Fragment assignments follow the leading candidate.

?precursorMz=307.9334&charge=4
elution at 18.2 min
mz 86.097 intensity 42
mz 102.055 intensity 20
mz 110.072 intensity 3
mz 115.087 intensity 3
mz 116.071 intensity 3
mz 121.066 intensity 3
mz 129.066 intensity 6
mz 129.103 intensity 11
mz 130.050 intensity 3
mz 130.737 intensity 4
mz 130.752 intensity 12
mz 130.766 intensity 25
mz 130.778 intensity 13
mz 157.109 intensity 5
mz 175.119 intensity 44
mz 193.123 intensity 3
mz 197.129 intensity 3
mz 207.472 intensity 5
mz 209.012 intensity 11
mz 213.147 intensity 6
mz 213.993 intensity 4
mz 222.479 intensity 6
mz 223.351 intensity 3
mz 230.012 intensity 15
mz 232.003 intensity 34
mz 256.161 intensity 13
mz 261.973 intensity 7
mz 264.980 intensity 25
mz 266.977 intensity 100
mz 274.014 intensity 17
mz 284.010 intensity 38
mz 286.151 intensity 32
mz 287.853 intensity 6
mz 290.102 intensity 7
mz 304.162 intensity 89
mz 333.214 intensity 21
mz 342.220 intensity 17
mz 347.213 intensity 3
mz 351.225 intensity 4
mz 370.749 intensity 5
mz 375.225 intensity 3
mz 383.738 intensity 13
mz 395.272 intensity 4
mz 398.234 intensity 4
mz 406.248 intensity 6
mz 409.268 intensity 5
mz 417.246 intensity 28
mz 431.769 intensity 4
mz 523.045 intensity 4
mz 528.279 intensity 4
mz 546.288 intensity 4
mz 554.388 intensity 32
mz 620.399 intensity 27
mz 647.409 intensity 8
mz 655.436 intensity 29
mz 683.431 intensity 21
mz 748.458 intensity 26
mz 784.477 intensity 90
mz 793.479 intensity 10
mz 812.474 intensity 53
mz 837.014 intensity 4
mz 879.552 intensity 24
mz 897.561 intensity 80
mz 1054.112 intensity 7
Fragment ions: y1 +R (175.119), y2 +E (304.162), y3 +I (417.246), y4 +E (546.288), b2++ +RR (157.109), b4 +LK (554.388), b5 +E (683.431), b5++ (342.220), b6 +E (812.474), y2-H2O (286.151), y4-H2O (528.279), b3-NH3 (409.268), b5-H2O++ (333.214), a5 (655.436), a6 (784.477), imm(L/I) (86.097), imm(E) (102.055)
Call: RRLKEEIER
ID confidence: 90%
Not ruled out: KRRLEELER, probability 10%
Another sequence also explains some of the peaks.
Formula: C51H93N19O16; Mass error: -0.2 ppm; Explained intensity: 46%; Backbone bonds with an ion: 6 of 8; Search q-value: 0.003; From protein: Caldesmon (CALD1, Q05682); Species: Homo sapiens; Order not fixed by the main ion series: L3-K4

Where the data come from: Sample origin: Homo sapiens. Sample conditions: material: ovarian tumor tissue; clinical group: high-grade serous ovarian carcinoma; extract: MHC class I immunoprecipitated peptides (W6/32). Protease treatment was omitted before the peptides were measured. Recorded on Q Exactive HF.